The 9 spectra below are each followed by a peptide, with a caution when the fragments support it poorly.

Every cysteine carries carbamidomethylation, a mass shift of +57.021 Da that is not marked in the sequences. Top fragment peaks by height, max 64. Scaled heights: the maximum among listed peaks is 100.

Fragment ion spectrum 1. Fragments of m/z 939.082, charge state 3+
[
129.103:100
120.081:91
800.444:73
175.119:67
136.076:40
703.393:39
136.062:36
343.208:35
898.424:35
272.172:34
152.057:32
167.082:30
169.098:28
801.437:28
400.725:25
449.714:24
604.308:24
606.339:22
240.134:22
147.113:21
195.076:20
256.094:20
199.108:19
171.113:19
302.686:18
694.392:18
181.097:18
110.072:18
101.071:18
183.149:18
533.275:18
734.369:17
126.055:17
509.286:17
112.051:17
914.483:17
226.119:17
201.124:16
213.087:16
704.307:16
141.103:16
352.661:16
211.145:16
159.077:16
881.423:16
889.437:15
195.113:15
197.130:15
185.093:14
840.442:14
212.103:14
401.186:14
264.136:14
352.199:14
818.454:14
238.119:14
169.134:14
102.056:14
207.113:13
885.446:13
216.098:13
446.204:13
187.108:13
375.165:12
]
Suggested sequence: none found

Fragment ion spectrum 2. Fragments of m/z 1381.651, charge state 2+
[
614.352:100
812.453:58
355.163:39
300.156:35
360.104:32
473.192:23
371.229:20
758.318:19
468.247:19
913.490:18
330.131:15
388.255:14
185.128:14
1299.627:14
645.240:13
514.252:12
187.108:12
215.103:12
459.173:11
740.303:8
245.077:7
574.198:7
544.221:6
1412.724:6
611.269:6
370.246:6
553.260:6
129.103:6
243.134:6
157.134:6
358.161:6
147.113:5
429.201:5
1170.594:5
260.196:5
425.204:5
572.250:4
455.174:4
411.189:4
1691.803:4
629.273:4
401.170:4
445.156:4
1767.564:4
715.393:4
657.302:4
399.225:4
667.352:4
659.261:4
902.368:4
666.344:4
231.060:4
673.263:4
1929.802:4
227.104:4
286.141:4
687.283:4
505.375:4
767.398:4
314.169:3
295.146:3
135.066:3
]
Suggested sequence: no confident match

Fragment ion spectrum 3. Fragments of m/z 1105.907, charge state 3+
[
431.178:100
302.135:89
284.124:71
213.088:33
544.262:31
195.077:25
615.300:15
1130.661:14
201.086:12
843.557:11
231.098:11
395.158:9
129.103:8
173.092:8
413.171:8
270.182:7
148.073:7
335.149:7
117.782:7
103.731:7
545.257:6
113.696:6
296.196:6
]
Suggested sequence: unidentified

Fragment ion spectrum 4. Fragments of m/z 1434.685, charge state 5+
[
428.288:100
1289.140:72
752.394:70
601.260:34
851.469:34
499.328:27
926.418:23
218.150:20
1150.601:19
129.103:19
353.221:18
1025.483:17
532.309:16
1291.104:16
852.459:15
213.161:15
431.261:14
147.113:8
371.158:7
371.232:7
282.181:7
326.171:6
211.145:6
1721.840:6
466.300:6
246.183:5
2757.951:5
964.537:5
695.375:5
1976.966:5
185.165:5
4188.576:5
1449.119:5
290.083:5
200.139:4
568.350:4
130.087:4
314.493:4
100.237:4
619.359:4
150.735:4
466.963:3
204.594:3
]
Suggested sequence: none found

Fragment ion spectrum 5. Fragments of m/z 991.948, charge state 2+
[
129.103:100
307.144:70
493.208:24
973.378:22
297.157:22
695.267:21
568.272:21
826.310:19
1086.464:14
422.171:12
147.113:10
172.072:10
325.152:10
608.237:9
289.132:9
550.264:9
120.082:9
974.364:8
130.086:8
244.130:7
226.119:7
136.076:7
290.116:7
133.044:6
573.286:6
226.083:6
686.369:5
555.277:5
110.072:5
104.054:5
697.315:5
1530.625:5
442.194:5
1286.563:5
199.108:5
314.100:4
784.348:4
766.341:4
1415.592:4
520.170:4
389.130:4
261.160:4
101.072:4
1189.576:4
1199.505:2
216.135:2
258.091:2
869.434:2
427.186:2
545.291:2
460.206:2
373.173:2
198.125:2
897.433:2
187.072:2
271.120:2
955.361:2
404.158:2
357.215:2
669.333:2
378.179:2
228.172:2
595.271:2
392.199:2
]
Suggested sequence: not identified

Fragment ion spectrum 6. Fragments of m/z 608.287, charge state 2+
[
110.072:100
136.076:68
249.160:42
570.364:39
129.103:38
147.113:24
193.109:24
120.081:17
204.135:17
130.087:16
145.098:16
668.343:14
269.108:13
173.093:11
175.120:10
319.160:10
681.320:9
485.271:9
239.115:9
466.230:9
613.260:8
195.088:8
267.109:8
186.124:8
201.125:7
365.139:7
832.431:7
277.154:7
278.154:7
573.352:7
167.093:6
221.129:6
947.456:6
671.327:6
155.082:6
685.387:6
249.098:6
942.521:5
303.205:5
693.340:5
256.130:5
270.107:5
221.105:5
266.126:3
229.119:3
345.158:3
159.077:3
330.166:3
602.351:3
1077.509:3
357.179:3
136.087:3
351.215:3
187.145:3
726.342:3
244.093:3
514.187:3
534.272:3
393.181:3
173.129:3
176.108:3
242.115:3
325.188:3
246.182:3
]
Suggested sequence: not identified

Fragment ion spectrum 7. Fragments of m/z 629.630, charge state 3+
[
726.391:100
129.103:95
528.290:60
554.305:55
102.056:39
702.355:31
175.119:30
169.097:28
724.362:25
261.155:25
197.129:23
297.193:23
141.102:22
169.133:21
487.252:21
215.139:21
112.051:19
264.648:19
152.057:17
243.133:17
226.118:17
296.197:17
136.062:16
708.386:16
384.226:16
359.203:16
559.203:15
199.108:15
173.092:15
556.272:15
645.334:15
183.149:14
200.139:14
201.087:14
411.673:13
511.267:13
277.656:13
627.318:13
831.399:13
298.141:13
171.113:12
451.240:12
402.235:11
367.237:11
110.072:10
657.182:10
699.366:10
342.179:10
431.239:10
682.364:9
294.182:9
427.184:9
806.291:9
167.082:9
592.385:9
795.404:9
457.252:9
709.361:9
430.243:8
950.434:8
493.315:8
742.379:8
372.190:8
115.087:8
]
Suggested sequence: IESTHS(ph)AQNLPTPGAQR
Estimated probability: 45%
Competing matches: IES(ph)THSAQNLPTPGAQR (prob. 30%); IEST(ph)HSAQNLPTPGAQR (prob. 15%)
Peak assignments for the leading candidate: y1 = 175.12 | y4 = 431.24 | y5 = 528.29 | y5++ = 264.65 | y7 = 726.39 | b2 = 243.13 | y5-NH3 = 511.27 | y7-H2O = 708.39 | y7-NH3 = 709.36 | b9-H3PO4 = 950.43 | a2 = 215.14 | internal PGA = 226.12 | imm. E = 102.06 | imm. H = 110.07

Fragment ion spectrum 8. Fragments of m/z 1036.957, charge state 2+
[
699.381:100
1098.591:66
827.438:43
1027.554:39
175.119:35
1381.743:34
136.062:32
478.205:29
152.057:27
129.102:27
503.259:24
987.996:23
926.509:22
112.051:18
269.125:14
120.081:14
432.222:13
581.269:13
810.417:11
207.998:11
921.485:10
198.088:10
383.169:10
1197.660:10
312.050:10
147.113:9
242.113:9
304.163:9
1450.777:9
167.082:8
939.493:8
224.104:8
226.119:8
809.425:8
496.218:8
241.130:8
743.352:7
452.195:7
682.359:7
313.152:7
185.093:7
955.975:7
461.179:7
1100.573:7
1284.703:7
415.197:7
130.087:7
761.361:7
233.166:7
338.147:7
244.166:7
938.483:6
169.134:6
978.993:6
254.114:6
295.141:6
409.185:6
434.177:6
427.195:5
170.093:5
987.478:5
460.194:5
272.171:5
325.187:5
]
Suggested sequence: TS(ph)AANS(ph)PSVATVQPVAQER
Estimated probability: 70%
Competing matches: T(ph)SAANS(ph)PSVATVQPVAQER (prob. 25%)
Peak assignments for the leading candidate: y1 = 175.12 | y2 = 304.16 | y3 = 432.22 | y4 = 503.26 | y6 = 699.38 | y7 = 827.44 | y8 = 926.51 | y9 = 1027.55 | y10 = 1098.59 | y11 = 1197.66 | y12 = 1284.70 | y13 = 1381.74 | y3-NH3 = 415.20 | y6-NH3 = 682.36 | y7-H2O = 809.43 | y7-NH3 = 810.42 | y14-H3PO4 = 1450.78 | b3-H3PO4 = 242.11 | b4-H3PO4 = 313.15 | b5-H3PO4 = 427.20 | internal PS-H2O = 167.08 | internal PS = 185.09 | internal QP = 226.12 | internal VQP = 325.19

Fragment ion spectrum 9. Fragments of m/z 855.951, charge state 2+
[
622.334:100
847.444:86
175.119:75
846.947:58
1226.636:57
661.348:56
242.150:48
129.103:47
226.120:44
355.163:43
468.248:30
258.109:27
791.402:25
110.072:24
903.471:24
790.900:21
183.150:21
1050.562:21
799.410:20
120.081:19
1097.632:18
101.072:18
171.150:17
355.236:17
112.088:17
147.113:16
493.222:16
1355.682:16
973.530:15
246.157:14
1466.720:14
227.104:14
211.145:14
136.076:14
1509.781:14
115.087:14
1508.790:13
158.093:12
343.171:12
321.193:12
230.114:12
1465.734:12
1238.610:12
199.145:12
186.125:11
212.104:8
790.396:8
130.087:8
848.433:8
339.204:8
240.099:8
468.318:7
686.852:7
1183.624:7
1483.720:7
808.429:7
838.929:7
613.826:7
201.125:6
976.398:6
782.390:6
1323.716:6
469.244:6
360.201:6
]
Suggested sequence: LPQEPSRLEGMLNAR
Estimated probability: 99%
Theoretical neutral mass: 1709.8883 Da
Peak assignments: y1 = 175.12 | y2 = 246.16 | y3 = 360.20 | y6 = 661.35 | y7 = 790.40 | y8 = 903.47 | y11++ = 622.33 | y12++ = 686.85 | y14++ = 799.41 | b2 = 211.15 | b3 = 339.20 | b4 = 468.25 | b7 = 808.43 | b9 = 1050.56 | b11 = 1238.61 | b13 = 1465.73 | y1-NH3 = 158.09 | y3-NH3 = 343.17 | y11-NH3 = 1226.64 | y11-NH3++ = 613.83 | y12-NH3 = 1355.68 | y13-NH3 = 1483.72 | y14-NH3++ = 790.90 | b3-H2O = 321.19 | b7-NH3 = 791.40 | a2 = 183.15 | precursor-H2O++ = 846.95 | precursor-NH3++ = 847.44 | internal PQ = 226.12 | internal EP = 227.10 | internal QE-CO = 230.11 | internal QE-H2O = 240.10 | internal QE = 258.11 | internal PQE = 355.16 | imm. Q = 101.07 | imm. R-NH3 = 112.09

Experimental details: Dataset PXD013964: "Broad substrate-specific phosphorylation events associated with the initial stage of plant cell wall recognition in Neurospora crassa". Species of origin: Neurospora crassa. Protease used: trypsin. Note that the instrument was Q Exactive.